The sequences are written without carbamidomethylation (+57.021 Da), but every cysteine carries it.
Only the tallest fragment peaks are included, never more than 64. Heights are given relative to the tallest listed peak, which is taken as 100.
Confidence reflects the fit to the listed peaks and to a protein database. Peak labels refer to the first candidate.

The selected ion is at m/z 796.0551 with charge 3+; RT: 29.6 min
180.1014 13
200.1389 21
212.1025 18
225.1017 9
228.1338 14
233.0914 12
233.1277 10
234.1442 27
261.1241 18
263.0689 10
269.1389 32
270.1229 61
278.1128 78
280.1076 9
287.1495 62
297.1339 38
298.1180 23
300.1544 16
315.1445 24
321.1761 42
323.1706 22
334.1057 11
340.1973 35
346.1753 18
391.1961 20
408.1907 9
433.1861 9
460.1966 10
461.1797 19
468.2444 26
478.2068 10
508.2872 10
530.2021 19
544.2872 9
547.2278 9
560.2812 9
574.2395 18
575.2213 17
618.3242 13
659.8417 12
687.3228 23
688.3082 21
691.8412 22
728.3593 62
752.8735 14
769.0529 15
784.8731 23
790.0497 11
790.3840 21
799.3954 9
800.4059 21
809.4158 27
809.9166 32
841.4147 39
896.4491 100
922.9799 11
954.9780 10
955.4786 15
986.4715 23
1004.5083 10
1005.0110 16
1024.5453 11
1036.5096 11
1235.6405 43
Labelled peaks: y2 +SK = 234.14; y3 +S = 321.18; y4 +F = 468.24; y6 +PY = 728.36; y7 +A = 799.40; y8 +P = 896.45; y9 +K = 1024.55; y11 +PN = 1235.64; y11++ = 618.32; y12++ +M(+15.99) = 691.84; y14++ +AD = 784.87; y15++ +L = 841.41; y17++ +NI = 954.98; y18++ +Y = 1036.51; b2 +QW = 315.14; b3 +Y = 478.21; y7-H2O++ = 391.20; y12-CH4SO++ = 659.84; y14-CH4SO++ = 752.87; y15-CH4SO++ = 809.42; y17-CH4SO++ = 922.98; y18-CH4SO++ = 1004.51; b2-H2O = 297.13; b2-NH3 = 298.12; b3-H2O = 460.20; b3-NH3 = 461.18; b4-H2O = 574.24; b4-NH3 = 575.22; b5-H2O = 687.32; b5-NH3 = 688.31; b6-H2O = 800.41; b8-H2O = 986.47; a2 = 287.15; precursor-H2O+++ = 790.05; precursor-NH3+++ = 790.38; NI-CO internal = 200.14; PN internal = 212.10; NI internal = 228.13; PY-CO internal = 233.13; PY internal = 261.12; DM(+15.99) internal = 263.07; YN internal = 278.11; LAD internal = 300.15; ADM(+15.99) internal = 334.11; PNK internal = 340.20; PYF internal = 408.19; PNKPA internal = 508.29; y15-CH4SO++ isotope = 809.92; y17++ isotope = 955.48; y18-CH4SO++ isotope = 1005.01
Interpretation: QWYNILADM(+15.99)PNKPAPYFSSK, 99%
Modifications: oxidation on M9
Monoisotopic mass: 2385.1464 Da
Error: -1.2 ppm
Backbone bonds with an ion: 13 of 19
Precursor neutral mass: 2385.143 Da

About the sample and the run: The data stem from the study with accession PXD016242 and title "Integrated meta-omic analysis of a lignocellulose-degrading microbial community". Sample details: organism: SEM1b microbial consortium (Ruminiclostridium thermocellum, Coprothermobacter proteolyticus, Methanothermobacter thermautotrophicus and others); material: cells from culture; medium: spruce cellulose medium; time: 18 h. Peptides were generated by digestion with trypsin. Spectra were recorded on Q Exactive using HCD fragmentation.